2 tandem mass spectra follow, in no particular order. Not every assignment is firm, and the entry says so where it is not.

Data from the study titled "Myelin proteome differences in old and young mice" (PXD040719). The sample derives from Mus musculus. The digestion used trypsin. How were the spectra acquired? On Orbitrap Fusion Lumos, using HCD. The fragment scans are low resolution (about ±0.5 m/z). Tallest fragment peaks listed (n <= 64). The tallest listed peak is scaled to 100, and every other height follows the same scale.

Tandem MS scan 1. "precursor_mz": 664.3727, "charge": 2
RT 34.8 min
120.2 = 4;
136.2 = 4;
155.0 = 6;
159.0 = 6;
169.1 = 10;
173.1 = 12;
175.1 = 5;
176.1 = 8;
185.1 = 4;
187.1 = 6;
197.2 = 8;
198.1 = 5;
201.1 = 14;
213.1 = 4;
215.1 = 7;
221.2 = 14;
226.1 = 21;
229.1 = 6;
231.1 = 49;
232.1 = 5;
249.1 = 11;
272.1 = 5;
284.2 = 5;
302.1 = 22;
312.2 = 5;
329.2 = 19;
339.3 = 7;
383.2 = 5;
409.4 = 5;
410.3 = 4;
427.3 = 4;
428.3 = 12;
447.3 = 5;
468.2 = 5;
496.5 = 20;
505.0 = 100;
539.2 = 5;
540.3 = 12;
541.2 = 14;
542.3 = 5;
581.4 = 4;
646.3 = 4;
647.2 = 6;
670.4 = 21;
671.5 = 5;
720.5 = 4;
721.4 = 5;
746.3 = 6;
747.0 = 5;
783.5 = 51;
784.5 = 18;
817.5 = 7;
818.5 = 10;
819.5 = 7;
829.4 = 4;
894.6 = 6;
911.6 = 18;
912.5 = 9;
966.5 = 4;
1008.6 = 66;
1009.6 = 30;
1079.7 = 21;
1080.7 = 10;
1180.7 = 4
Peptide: FTAPQIELVGPR [50%]; else FTAPQLELVGPR [50%]
Peak labels (best match): [(175.1, "y1"), (221.2, "a2"), (231.1, "b2-H2O"), (249.1, "b2"), (272.1, "y2"), (302.1, "b3-H2O"), (312.2, "y3-NH3"), (329.2, "y3"), (428.3, "y4"), (505.0, "y9^2"), (540.3, "y10^2"), (541.2, "y5"), (542.3, "y5 13C"), (670.4, "y6"), (671.5, "y6 13C"), (783.5, "y7"), (784.5, "y7 13C"), (894.6, "y8-NH3"), (911.6, "y8"), (912.5, "y8 13C"), (1008.6, "y9"), (1009.6, "y9 13C"), (1079.7, "y10"), (1080.7, "y10 13C"), (1180.7, "y11")]

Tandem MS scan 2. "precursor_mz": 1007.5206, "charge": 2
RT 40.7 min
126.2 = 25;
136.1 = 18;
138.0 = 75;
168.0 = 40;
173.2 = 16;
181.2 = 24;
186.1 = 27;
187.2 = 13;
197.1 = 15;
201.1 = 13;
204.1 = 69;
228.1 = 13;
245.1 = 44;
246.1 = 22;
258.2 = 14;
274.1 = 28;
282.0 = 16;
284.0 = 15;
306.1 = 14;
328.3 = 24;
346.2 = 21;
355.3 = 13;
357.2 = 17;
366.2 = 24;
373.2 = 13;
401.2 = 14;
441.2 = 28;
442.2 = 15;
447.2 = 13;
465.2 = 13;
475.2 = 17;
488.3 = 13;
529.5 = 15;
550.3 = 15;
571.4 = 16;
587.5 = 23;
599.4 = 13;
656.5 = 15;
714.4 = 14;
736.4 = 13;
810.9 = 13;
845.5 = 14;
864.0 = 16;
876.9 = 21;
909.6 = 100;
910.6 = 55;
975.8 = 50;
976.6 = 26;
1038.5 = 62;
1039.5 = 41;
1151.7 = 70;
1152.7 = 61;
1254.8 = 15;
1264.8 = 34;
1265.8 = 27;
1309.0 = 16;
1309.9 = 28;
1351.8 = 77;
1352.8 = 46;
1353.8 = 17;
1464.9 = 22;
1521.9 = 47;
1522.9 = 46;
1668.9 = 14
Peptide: MP[Oxidation]TFGLSLLEPRPSGPEAV [70%]; else M[Oxidation]PTFGLSLLEPRPSGPEAV [25%]
Peak labels (best match): [(245.1, "b2"), (328.3, "b3-H2O"), (346.2, "b3"), (465.2, "a4"), (475.2, "b4-H2O"), (550.3, "b5"), (656.5, "y7"), (845.5, "b8-H2O"), (909.6, "y9"), (910.6, "y9 13C"), (1038.5, "y10"), (1039.5, "y10 13C"), (1151.7, "y11"), (1152.7, "y11 13C"), (1264.8, "y12"), (1265.8, "y12 13C"), (1351.8, "y13"), (1352.8, "y13 13C"), (1464.9, "y14"), (1521.9, "y15"), (1522.9, "y15 13C"), (1668.9, "y16")]